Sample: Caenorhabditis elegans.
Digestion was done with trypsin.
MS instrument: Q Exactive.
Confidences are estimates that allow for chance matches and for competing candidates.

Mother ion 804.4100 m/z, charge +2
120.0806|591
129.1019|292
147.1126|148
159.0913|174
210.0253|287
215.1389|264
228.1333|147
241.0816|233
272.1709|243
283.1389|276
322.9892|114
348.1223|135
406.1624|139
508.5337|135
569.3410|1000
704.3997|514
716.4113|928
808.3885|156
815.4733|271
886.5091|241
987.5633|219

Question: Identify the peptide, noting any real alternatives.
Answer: (+42.01)-SEFSQTAVFPSLPR [99%]

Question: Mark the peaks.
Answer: 569.3410 (y5); 716.4113 (y6); 120.0806 (Imm-F); 815.4733 (y7); 272.1709 (y2); 886.5091 (y8); 241.0816 (b2-H2O); 987.5633 (y9); 406.1624 (b3)